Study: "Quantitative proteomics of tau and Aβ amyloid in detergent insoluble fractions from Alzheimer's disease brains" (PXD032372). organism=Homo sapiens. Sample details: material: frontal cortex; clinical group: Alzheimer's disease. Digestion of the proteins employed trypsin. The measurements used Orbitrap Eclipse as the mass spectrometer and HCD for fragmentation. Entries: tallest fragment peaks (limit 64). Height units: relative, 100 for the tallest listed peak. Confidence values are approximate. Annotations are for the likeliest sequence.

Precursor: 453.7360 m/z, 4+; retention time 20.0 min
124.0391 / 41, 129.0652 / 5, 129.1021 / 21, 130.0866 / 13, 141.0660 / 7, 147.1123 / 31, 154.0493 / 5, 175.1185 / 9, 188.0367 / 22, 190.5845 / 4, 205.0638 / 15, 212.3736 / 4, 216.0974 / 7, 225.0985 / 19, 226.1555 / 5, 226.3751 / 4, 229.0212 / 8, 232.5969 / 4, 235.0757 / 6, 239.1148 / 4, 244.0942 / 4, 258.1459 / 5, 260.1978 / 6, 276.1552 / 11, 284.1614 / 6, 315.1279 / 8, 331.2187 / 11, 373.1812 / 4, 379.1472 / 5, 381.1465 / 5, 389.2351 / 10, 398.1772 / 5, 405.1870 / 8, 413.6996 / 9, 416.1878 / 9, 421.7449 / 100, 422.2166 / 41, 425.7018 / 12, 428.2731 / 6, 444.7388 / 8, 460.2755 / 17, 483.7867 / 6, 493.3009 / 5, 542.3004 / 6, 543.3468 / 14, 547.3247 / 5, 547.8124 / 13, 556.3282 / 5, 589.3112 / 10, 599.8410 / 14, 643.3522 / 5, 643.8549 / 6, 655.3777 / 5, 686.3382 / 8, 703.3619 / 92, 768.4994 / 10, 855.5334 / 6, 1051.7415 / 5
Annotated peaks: 129.1021 [y1-H2O]; 130.0866 [y1-NH3]; 147.1123 [y1]; 225.0985 [b2]; 260.1978 [y2]; 284.1614 [int(PSV)]; 381.1465 [b4-H2O]; 428.2731 [y8^2+]; 483.7867 [y9-NH3^2+]; 543.3468 [y5]; 547.3247 [y10-H2O^2+]; 547.8124 [y10-NH3^2+]; 556.3282 [y10^2+]; 599.8410 [y11^2+]; 643.3522 [y12^2+]; 643.8549 [y12^2+ isotope]; 768.4994 [y7]; 855.5334 [y8]
Best match: SHSSQSSQQSPKPSVIK
Assignment confidence: 0.99
Next best: none
Monoisotopic mass: 1810.9173 Da
Precursor error: -1.3 ppm
Bonds covered: 9 of 16
Protein match: Protein piccolo (PCLO, Q9Y6V0)
Protein positions: 4837-4853
Organism: Homo sapiens
Residues whose order the peaks leave open: S1-H2, S3-Q5, P11-K12, P13-V15